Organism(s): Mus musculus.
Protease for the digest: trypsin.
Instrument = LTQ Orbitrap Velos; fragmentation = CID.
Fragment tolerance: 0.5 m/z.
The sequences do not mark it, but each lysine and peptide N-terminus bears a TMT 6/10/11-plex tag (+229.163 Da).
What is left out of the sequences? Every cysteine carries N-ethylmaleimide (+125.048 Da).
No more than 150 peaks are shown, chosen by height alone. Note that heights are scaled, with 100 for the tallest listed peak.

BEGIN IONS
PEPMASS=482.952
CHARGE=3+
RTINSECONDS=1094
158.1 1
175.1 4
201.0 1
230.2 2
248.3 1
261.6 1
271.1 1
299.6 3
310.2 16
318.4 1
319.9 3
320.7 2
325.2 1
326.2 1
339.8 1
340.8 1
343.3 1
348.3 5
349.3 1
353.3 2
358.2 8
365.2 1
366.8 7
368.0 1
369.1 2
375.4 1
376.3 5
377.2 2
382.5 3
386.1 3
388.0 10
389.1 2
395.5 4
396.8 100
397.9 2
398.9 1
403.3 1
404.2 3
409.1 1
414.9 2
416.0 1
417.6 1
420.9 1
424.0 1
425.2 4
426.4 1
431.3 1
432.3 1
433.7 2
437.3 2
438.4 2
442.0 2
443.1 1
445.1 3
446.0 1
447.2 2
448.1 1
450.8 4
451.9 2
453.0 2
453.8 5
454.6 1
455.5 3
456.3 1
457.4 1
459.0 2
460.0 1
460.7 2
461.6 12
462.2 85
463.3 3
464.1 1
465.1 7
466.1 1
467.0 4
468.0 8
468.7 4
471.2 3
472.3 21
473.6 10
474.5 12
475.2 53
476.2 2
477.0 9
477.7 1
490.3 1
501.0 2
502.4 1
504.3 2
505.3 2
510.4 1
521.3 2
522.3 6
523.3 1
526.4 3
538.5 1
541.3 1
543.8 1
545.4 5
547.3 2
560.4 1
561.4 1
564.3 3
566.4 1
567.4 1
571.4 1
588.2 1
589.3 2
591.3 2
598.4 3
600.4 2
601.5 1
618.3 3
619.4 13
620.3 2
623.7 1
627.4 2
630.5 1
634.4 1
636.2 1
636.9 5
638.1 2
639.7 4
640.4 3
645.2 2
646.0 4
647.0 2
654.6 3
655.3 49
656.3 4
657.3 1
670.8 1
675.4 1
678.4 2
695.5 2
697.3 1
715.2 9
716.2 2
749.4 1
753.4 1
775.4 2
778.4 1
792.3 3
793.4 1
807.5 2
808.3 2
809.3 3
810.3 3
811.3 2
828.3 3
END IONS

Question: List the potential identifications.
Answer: {"QPAEPPGPLRR": "high"}

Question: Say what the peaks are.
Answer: 175.1 (y(1)) | 358.2 (b(1)) | 396.8 (y(7)²⁺) | 461.6 (y(8)²⁺) | 477.0 (prec-H2O³⁺) | 526.4 (b(3)) | 598.4 (y(5)) | 655.3 (b(4)) | 656.3 (b(4) 13C)

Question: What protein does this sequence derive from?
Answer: Tensin-1 (Tns1, E9Q0S6), residues 1040 to 1050.

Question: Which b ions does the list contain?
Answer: b1, b3 and b4.

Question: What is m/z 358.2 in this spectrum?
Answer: Identity of m/z 358.2: b(1) - the first residue (Q), charge 1+.

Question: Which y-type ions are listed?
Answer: y1, y5, y7 and y8.